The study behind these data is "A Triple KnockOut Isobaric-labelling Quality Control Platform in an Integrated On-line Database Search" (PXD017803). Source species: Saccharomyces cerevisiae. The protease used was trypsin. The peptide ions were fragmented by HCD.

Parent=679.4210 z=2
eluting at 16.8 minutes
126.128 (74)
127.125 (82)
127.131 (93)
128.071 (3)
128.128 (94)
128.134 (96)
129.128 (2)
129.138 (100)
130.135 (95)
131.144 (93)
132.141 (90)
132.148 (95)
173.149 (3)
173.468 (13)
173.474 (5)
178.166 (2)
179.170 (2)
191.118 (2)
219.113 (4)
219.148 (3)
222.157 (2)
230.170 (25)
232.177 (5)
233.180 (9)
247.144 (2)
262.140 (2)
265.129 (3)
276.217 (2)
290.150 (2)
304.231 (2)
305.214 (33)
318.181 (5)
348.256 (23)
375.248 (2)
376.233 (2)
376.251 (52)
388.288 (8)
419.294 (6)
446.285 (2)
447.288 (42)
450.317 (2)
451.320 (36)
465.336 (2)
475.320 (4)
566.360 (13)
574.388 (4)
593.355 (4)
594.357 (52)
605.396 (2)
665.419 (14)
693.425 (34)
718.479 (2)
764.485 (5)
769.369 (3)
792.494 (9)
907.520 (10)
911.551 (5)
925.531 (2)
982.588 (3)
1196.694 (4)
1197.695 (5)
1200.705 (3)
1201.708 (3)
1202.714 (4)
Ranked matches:
* [iTRAQ8plex]-AAFVVDK[iTRAQ8plex] - confident
Mods: an iTRAQ 8-plex tag on the N-terminus and an iTRAQ 8-plex tag on K7 | Theoretical neutral mass: 1356.8227 Da | Precursor mass error: +3.5 ppm | Share of listed intensity explained: 23% | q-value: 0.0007 | From protein: Prohibitin-2 (PHB2, P50085) | Location: 227-233 | Organism: Saccharomyces cerevisiae | Neutral mass: 1356.827 Da
Peaks accounted for: tag ion 305.214, internal-AFV 318.181, a1 348.256, b1 376.251, a2 419.294, b2 447.288, y1 451.320, b3 594.357, y3 665.419, b4 693.425, y4 764.485, b5 792.494, b6 907.520, y5 911.551, y6 982.588